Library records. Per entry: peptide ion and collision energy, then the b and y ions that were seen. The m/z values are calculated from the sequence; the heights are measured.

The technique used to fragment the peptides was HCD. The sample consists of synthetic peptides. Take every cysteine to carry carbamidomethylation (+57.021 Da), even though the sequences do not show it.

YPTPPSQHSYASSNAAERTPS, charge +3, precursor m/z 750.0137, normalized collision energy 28
203.103 11 y2
261.123 26 b2
304.150 2 y3
330.669 1 y6(2+)
362.171 29 b3
366.188 1 y7(2+)
423.209 1 y8(2+)
454.717 4 b8(2+)
459.224 1 b4
460.251 6 y4
466.725 1 y9(2+)
498.233 12 b9(2+)
510.241 1 y10(2+)
545.760 1 y11(2+)
579.764 6 b10(2+)
589.294 11 y5
615.283 12 b11(2+)
627.291 1 y12(2+)
643.309 1 b6
658.799 5 b12(2+)
660.331 26 y6
670.807 1 y13(2+)
702.315 2 b13(2+)
731.368 16 y7
739.337 3 y14(2+)
759.336 6 b14(2+)
771.367 4 b7
794.855 7 b15(2+)
830.374 1 b16(2+)
845.411 13 y8
846.882 2 y16(2+)
894.895 1 b17(2+)
895.409 17 y17(2+)
908.426 3 b8
932.443 12 y9
943.935 100 y18(2+)
972.945 2 b18(2+)
994.459 26 y19(2+)
995.458 7 b9
1019.475 16 y10
1023.469 6 b19(2+)
1042.985 4 y20(2+)
1090.512 10 y11
1229.559 1 b11
1253.576 6 y12
1340.608 4 y13

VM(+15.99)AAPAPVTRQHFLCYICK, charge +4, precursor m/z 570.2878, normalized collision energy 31
147.113 24 y1
247.111 32 b2
307.143 27 y2
318.148 22 b3
389.185 19 b4
420.228 8 y3
474.915 4 b13(3+)
509.252 3 y11(3+)
542.274 5 y12(3+)
557.275 7 b6
569.805 17 b11(2+)
574.625 74 y13(3+)
583.291 11 y4
598.304 9 y14(3+)
630.655 67 y15(3+)
638.335 9 b12(2+)
654.328 19 b7
654.334 19 y16(3+)
678.013 5 y17(3+)
743.321 22 y5
763.374 13 y11(2+)
812.908 12 y12(2+)
856.406 15 y6
861.434 100 y13(2+)
896.953 25 y14(2+)
945.479 54 y15(2+)
1003.474 8 y7

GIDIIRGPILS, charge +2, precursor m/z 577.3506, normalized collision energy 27
106.050 6 y1
171.113 37 b2
219.134 56 y2
286.140 51 b3
332.218 1 y3
363.219 1 b7(2+)
399.224 19 b4
411.745 14 b8(2+)
429.271 3 y4
434.784 1 y8(2+)
468.287 25 b9(2+)
486.292 7 y5
492.298 1 y9(2+)
512.308 4 b5
524.829 14 b10(2+)
642.393 23 y6
668.409 22 b6
725.430 7 b7
755.477 44 y7
822.483 10 b8
868.561 15 y8
935.567 100 b9
983.588 51 y9
1048.651 9 b10

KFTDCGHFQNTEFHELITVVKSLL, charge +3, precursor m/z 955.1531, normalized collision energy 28
245.186 13 y2
460.313 66 y4
492.245 18 b4
626.387 19 y11(2+)
759.497 24 y7
806.846 15 b13(2+)
846.356 16 b7
875.376 37 b14(2+)
939.897 48 b15(2+)
993.425 17 b8
996.439 93 b16(2+)
1052.981 69 b17(2+)
1103.505 70 b18(2+)
1153.039 87 b19(2+)
1202.573 100 b20(2+)
1244.120 18 y21(2+)

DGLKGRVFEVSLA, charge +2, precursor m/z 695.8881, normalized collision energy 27
173.056 1 b2
203.139 21 y2
286.140 5 b3
290.171 9 y3
363.716 1 b7(2+)
389.239 3 y4
414.235 1 b4
437.251 2 b8(2+)
471.256 1 b5
501.772 27 b9(2+)
518.282 2 y5
551.306 55 b10(2+)
553.322 9 y10(2+)
594.822 100 b11(2+)
609.864 2 y11(2+)
627.357 3 b6
638.375 26 y12(2+)
651.364 59 b12(2+)
665.350 1 y6
726.426 4 b7
873.494 6 b8
920.520 1 y8
977.541 12 y9
1002.537 12 b9
1101.605 15 b10
1105.636 5 y10
1188.637 13 b11
1301.721 1 b12

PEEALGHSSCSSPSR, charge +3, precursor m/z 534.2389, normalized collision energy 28
175.119 9 y1
227.103 50 b2
262.151 4 y2
356.145 18 b3
359.204 10 y3
367.677 28 b7(2+)
411.193 18 b8(2+)
427.182 6 b4
446.236 5 y4
454.709 5 b9(2+)
502.714 14 y9(2+)
531.225 29 y10(2+)
533.268 17 y5
540.266 40 b5
587.767 12 y11(2+)
623.286 33 y12(2+)
687.807 100 y13(2+)
693.298 15 y6
752.328 73 y14(2+)
780.331 24 y7
867.362 31 y8

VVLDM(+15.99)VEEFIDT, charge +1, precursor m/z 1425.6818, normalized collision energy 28
199.144 2 b2
312.228 3 b3
427.255 10 b4
574.291 59 b5
624.288 2 y5
673.359 58 b6
753.330 3 y6
802.401 46 b7
931.444 83 b8
1078.513 100 b9
1191.597 32 b10
1227.545 2 y10
1306.624 11 b11

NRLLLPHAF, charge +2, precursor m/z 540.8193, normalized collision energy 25
166.086 12 y1
237.123 7 y2
271.151 1 b2
305.705 2 b5(2+)
354.232 11 b6(2+)
374.182 5 y3
384.235 2 b3
422.761 95 b7(2+)
458.280 100 b8(2+)
471.235 36 y4
497.319 9 b4
584.319 4 y5
610.404 64 b5
707.456 8 b6
810.487 3 y7
844.515 11 b7

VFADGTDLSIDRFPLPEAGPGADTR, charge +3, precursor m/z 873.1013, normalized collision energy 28
175.119 6 y1
247.144 76 b2
276.167 99 y2
308.656 5 y6(2+)
318.181 14 b3
433.208 9 b4
462.231 3 y4
485.733 42 y10(2+)
490.230 2 b5
542.275 2 y11(2+)
590.801 2 y12(2+)
591.277 2 b6
616.305 18 y6
645.820 3 b12(2+)
673.326 21 y7
706.304 4 b7
719.354 3 b13(2+)
742.386 31 y14(2+)
744.363 36 y8
799.900 20 y15(2+)
819.388 4 b8
824.422 3 b15(2+)
856.442 18 y16(2+)
872.949 25 b16(2+)
899.958 52 y17(2+)
956.500 47 y18(2+)
970.459 85 y10
1014.013 41 y19(2+)
1064.537 20 y20(2+)
1083.543 6 y11
1093.048 57 y21(2+)
1150.561 52 y22(2+)
1180.596 15 y12
1186.080 100 y23(2+)
1259.614 13 y24(2+)
1290.632 3 b12
1327.664 5 y13
1437.701 7 b13
1647.838 11 b15

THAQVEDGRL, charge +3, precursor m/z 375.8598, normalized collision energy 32
132.102 4 y1
219.608 3 b4(2+)
230.629 1 y4(2+)
239.114 92 b2
288.203 2 y2
310.151 80 b3
345.224 75 y3
438.210 86 b4
460.251 100 y4
537.278 18 b5
589.294 41 y5
688.362 3 y6

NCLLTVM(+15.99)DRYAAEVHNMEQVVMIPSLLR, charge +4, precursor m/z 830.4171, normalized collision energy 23
175.119 6 y1
275.081 36 b2
293.190 17 y5(2+)
349.732 3 y6(2+)
388.165 24 b3
464.786 3 y8(2+)
488.319 3 y4
501.249 7 b4
560.268 3 b9(2+)
585.372 100 y5
602.297 4 b5
698.456 19 y6
721.992 3 b18(3+)
764.678 24 b19(3+)
797.701 12 b20(3+)
826.892 5 b14(2+)
829.496 49 y7
883.476 4 y15(2+)
928.565 24 y8
940.140 11 y24(3+)
977.834 23 y25(3+)
1015.529 29 y26(3+)
1068.873 3 y27(3+)
1082.485 9 b18(2+)
1146.514 28 b19(2+)
1196.048 27 b20(2+)
1245.582 11 b21(2+)
1311.103 16 b22(2+)
1367.645 3 b23(2+)

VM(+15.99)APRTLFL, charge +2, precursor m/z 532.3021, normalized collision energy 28
132.102 44 y1
247.111 19 b2
279.170 32 y2
746.456 51 y6
785.434 42 b7
817.493 100 y7
932.502 32 b8
964.528 23 y8

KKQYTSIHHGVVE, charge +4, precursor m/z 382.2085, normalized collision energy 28
129.102 18 b2(2+)
148.060 81 y1
247.129 8 y2
257.197 5 b2
274.663 1 b4(2+)
325.187 2 b5(2+)
346.197 2 y3
368.703 1 b6(2+)
375.205 13 b9(3+)
394.212 81 b10(3+)
403.219 5 y4
425.245 1 b7(2+)
427.235 17 b11(3+)
489.754 2 y9(2+)
493.775 17 b8(2+)
548.319 7 b4
562.304 19 b9(2+)
590.815 100 b10(2+)
640.349 81 b11(2+)
649.367 1 b5
736.399 2 b6
849.483 2 b7
986.542 7 b8